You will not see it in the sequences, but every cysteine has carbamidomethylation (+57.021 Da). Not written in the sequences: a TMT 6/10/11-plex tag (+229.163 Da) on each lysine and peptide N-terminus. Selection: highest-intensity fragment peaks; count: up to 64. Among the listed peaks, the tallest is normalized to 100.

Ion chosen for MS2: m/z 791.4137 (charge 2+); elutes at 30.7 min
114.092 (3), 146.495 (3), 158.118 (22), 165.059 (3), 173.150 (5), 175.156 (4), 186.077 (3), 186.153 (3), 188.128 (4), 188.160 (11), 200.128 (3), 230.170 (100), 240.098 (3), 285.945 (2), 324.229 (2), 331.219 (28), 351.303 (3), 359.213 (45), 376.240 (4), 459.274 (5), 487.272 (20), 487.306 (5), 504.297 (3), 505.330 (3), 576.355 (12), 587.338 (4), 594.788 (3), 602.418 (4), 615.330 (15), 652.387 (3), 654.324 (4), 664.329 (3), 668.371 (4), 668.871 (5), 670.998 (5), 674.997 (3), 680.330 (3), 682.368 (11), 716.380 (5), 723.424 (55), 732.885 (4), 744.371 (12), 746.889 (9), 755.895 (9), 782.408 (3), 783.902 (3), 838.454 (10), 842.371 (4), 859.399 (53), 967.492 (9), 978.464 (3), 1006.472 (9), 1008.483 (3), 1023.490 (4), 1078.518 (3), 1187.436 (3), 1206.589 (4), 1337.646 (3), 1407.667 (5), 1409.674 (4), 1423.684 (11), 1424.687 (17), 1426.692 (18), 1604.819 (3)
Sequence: EQQEDFKEA - almost certain, 99%
Mods: only the fixed ones
Molecular formula: C63[13C]8H110N14[15N]2O24
Calculated mass: 1580.8088 Da
Matched intensity: 67%
Backbone bonds with an ion: 8 of 8
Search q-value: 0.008
Protein match: Myosin light chain 1/3, skeletal muscle isoform (Myl1, P05977)
Residues: 44-52
Protein's organism: Mus musculus
Observed mass: 1580.813 Da
Termini: one end was not made by the enzyme
Peaks accounted for:
230.17	tag ion
723.42	y4
859.40	b5
359.21	b1
331.22	a1
487.27	b2
615.33	b3
576.36	y3
744.37	b4
682.37	b7(2+)
838.45	y5
746.89	b8(2+)
967.49	y6
1006.47	b6
716.38	a4
459.27	a2
487.31	internal-KE
587.34	a3
842.37	b5-NH3
1206.59	y8-NH3
782.41	parent-H2O(2+)
505.33	internal-FK
1078.52	y7-NH3

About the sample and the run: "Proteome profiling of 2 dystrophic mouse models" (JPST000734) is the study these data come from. Sample species: Mus musculus. Sample conditions: strain: C57BL/6 background; material: tibialis anterior muscle; health: mixed: healthy and Duchenne muscular dystrophy models; time: 16 weeks of age; multiplexed genotypes: wild type, mdx, mdx52 (3 mice each); fraction: IEF fraction 28. Protease used: trypsin. Measured on Q Exactive (HCD).